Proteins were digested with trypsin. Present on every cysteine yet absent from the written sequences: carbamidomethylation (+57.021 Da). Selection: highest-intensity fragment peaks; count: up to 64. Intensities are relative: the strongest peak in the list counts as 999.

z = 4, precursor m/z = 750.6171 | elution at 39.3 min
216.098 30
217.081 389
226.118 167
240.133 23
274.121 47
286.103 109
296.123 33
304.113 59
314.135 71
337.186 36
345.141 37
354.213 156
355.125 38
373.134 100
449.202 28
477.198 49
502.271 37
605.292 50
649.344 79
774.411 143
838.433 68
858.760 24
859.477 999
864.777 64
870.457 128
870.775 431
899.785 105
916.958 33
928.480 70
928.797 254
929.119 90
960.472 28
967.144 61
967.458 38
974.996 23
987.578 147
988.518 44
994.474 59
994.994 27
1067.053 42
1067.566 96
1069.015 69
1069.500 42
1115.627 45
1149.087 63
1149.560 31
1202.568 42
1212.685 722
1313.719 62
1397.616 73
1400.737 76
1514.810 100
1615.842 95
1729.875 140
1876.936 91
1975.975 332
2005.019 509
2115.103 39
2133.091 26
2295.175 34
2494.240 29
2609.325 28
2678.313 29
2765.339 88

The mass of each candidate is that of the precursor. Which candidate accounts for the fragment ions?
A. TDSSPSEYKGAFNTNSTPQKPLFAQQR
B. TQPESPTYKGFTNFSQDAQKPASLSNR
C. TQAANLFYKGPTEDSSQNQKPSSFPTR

A (TDSSPSEYKGAFNTNSTPQKPLFAQQR). Matched b and y fragment ions: 20 for A, 0 for B and 0 for C.

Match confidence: 0.99
Fragment ions: 502.271 [y4], 649.344 [y5], 859.477 [y7], 987.578 [y8], 1115.627 [y9], 1212.685 [y10], 1313.719 [y11], 1400.737 [y12], 1514.810 [y13], 1615.842 [y14], 1729.875 [y15], 1876.936 [y16], 2005.019 [y18], 2133.091 [y19], 1067.053 [y19++], 2609.325 [y23], 870.457 [y23+++], 928.480 [y25+++], 217.081 [b2], 304.113 [b3], 2115.103 [y19-H2O], 2494.240 [y22-H2O], 2678.313 [y24-H2O], 2765.339 [y25-H2O], 286.103 [b3-H2O], 373.134 [b4-H2O], 216.098 [int(NT)], 226.118 [int(PQ)], 296.123 [int(PSE-H2O)], 314.135 [int(PSE)], 354.213 [int(PQK)], 477.198 [int(PSEY)], 605.292 [int(PSEYK)]